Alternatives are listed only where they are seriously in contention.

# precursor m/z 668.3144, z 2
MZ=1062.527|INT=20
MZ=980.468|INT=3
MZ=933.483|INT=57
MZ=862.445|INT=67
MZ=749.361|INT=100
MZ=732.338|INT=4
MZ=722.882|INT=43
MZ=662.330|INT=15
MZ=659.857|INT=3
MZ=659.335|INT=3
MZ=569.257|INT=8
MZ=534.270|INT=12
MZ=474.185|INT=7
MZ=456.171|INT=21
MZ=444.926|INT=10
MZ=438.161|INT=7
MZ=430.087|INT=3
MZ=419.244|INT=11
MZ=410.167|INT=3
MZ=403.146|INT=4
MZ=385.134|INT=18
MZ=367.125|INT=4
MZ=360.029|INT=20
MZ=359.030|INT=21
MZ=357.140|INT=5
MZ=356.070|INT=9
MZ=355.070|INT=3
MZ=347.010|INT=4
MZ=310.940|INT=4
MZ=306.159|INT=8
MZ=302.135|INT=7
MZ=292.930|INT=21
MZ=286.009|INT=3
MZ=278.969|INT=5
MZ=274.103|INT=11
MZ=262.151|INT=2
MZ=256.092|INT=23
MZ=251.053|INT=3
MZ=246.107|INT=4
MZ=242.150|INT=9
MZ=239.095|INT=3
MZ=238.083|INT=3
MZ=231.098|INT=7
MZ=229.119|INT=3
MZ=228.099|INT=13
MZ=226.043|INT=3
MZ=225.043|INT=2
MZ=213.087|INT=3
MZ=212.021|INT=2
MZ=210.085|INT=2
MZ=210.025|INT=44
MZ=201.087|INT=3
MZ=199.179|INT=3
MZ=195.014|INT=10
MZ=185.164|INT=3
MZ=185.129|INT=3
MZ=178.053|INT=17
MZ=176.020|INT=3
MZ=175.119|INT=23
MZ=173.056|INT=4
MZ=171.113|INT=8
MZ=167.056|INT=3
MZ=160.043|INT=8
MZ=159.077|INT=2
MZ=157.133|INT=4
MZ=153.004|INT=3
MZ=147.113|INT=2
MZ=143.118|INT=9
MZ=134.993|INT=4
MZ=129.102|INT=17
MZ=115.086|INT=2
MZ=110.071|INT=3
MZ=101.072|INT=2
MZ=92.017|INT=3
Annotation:
| m/z | ion |
|---|---|
| 175.119 | y1 |
| 306.159 | y2 |
| 419.244 | y3 |
| 534.270 | y4 |
| 662.330 | y5 |
| 749.361 | y6 |
| 862.445 | y7 |
| 933.483 | y8 |
| 1062.527 | y9 |
| 173.056 | b2 |
| 274.103 | b3 |
| 403.146 | b4 |
| 474.185 | b5 |
| 732.338 | y6-17 |
| 256.092 | b3-18 |
| 385.134 | b4-18 |
| 456.171 | b5-18 |
| 569.257 | b6-18 |
| 246.107 | a3 |
| 157.133 | int AL-28 |
| 159.077 | int GT |
| 185.129 | int AL |
| 201.087 | int EA |
| 213.087 | int TE-18 |
| 229.119 | int DI |
| 231.098 | int TE |
| 302.135 | int TEA |
| 101.072 | Imm-Q |
Best hit: DGTEALSQDIMR
Probability correct: 0.99
Could also be: none found
Modified residues: none | Chemical formula: C53H90N16O22S | Theoretical neutral mass: 1334.6136 Da | Mass error: +0.5 ppm | Matched intensity: 56% | From protein: GTPase Obg (obg, Q9HVL8) | Protein positions: 320-331 | Protein's organism: Pseudomonas aeruginosa | Precursor neutral mass: 1334.614 Da | Order not shown by the fragments: D1-G2

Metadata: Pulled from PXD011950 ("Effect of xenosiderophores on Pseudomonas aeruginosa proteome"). Derived from Pseudomonas aeruginosa PAO1. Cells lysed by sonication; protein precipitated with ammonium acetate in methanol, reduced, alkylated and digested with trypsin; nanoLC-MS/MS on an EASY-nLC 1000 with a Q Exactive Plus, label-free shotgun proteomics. Sample details: strain: PAO1; material: cell lysate; medium: iron-starvation medium. Digestion: trypsin.